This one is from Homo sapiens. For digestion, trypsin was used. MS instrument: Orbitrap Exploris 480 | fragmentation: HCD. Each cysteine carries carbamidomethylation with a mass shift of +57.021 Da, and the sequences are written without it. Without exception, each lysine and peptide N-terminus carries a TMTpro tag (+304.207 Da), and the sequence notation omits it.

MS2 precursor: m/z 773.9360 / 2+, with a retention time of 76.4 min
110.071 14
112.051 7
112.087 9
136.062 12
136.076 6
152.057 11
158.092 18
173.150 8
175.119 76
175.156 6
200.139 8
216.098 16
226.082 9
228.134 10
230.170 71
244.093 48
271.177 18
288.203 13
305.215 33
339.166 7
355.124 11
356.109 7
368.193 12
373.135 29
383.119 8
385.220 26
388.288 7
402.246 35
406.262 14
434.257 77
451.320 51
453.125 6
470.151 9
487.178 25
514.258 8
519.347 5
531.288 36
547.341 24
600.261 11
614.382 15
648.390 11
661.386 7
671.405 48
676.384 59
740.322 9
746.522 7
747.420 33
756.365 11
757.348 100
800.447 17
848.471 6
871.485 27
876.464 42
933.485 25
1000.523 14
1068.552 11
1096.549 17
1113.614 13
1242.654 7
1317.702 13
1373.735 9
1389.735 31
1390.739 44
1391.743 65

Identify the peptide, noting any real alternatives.
ELEAEGYK (confidence 0.99)

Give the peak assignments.
451.320 y1; 614.382 y2; 671.405 y3; 800.447 y4; 871.485 y5; 1000.523 y6; 1113.614 y7; 434.257 b1; 547.341 b2; 676.384 b3; 747.420 b4; 876.464 b5; 933.485 b6; 1096.549 b7; 406.262 a1; 519.347 a2; 648.390 a3; 848.471 a5; 1068.552 a7; 136.076 Imm-Y; 305.215 cleaved tag

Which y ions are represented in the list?
y1, y2, y3, y4, y5, y6 and y7.

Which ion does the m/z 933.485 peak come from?
mz=933.485; ion=b6; description=the first 6 residues (ELEAEG), charge 1+